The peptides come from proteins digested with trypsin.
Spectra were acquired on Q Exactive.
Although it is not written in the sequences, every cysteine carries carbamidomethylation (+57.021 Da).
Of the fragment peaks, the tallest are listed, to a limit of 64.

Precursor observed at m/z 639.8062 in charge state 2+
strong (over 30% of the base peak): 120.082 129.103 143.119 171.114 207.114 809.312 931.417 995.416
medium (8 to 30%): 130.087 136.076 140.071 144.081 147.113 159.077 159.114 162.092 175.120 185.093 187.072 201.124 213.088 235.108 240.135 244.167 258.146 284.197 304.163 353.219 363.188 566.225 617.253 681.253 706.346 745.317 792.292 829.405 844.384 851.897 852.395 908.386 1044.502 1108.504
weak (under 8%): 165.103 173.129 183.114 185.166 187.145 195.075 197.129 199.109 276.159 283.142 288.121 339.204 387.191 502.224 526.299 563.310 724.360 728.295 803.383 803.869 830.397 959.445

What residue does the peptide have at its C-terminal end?
R (arginine).

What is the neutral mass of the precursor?
It is 1277.598 Da, since (m/z − 1.00728) × 2 gives that value.

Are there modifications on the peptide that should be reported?
Yes, specifically oxidation on M8.

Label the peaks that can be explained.
175.120: y_1
304.163: y_2
566.225: y_4
681.253: y_5
809.312: y_6
908.386: y_7
995.416: y_8
1108.504: y_9
171.114: b_2
284.197: b_3
617.253: y_5-CH4SO
745.317: y_6-CH4SO
792.292: y_6-NH3
844.384: y_7-CH4SO
931.417: y_8-CH4SO
1044.502: y_9-CH4SO
353.219: b_4-H2O
143.119: a_2

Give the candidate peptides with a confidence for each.
* GILSVQDM(+15.99)DER (99%)

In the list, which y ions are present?
y1, y2, y4, y5, y6, y7, y8 and y9.

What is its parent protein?
At1g15730/F7H2_7 (At1g15730, Q9LMR1), residues 389 to 399 (shared; other genes: 2).

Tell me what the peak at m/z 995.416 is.
m/z 995.416 corresponds to y_8, i.e. the last 8 residues (SVQDMDER), charge 1+.